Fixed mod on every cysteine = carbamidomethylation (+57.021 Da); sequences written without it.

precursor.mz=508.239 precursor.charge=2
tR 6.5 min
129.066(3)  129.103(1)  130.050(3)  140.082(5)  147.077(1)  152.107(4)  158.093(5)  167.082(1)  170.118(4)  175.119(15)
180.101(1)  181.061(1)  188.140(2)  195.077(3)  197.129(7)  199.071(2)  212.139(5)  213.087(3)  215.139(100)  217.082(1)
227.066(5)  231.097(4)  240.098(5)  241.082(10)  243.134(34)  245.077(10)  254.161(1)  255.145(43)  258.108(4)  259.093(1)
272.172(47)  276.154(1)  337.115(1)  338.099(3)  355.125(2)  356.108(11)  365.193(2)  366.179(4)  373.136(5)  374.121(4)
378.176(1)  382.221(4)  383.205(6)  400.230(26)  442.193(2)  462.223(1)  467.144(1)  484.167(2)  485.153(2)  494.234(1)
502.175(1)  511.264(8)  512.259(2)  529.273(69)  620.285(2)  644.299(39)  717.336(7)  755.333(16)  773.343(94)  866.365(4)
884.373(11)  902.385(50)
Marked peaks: y(1) +R 175.12, y(2) +P 272.17, y(3) +Q 400.23, y(4) +E 529.27, y(5) +D 644.30, y(6) +E 773.34, y(7) +E 902.39, b(2) +LE 243.13, y(1)-17 158.09, y(2)-18 254.16, y(2)-17 255.15, y(3)-18 382.22, y(3)-17 383.21, y(4)-18 511.26, y(6)-18 755.33, y(7)-18 884.37, a(2) 215.14, int ED-28 217.08, int ED-18 227.07, int EE-28 231.10, int EQ-18 240.10, int EE-18 241.08, int ED 245.08, int EQ 258.11, int EE 259.09, int DEQ-18 355.13, int EED-18 356.11, int DEQ 373.14, int EED 374.12, int EDEQ 502.18
Likeliest peptide: LEEDEQPR
Confidence: high
Other possibilities: -
Modifications: none
Formula: C41H66N12O18
Theoretical neutral mass: 1014.4618 Da
Intensity explained: 89%
Bonds covered: 7 of 7
Neutral mass: 1014.463 Da

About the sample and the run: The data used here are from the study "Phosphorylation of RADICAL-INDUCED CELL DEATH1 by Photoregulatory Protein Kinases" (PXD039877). The sample is from Arabidopsis thaliana. The digesting enzyme was trypsin. Instrument: Q Exactive HF (fragmentation by HCD).